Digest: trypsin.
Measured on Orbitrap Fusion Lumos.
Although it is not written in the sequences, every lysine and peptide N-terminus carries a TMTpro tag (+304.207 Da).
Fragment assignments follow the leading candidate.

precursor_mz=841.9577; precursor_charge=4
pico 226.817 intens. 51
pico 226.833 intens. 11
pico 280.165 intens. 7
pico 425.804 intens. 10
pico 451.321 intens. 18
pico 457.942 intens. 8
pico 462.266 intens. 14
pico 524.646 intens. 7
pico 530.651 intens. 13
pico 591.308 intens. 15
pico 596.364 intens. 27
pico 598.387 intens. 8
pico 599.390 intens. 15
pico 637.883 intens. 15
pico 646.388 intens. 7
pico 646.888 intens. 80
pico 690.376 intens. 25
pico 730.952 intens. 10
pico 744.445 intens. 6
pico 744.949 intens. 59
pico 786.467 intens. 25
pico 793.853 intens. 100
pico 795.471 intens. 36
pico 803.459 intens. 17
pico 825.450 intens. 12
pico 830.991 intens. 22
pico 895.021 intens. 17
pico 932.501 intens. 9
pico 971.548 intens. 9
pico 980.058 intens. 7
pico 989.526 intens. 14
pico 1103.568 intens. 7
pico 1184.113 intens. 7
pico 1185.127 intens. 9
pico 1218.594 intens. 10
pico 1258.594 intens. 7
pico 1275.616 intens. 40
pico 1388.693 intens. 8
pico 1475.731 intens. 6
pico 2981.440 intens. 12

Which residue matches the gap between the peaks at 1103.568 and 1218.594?
The gap is 115.026, which matches aspartate (D), residue mass 115.027.

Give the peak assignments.
462.266  y4
591.308  y5
690.376  y6
803.459  y7
932.501  y8
989.526  y9
1103.568  y10
1218.594  y11
1275.616  y12
1388.693  y13
1475.731  y14
425.804  b2 2+
596.364  b5 2+
646.888  b6 2+
744.949  b8 2+
795.471  b9 2+
830.991  b10 2+
895.021  b11 2+
1258.594  y12-NH3
637.883  b6-H2O 2+
786.467  b9-H2O 2+
980.058  b13-H2O 2+

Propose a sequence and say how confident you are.
KLPEDTPVTAQTSIGDNGEIVESTVR
Reliability: 99%

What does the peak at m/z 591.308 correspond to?
What appears at m/z 591.308 is y5, namely the last 5 residues (ESTVR), charge 1+.

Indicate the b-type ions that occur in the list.
b2, b5, b6, b8, b9, b10 and b11.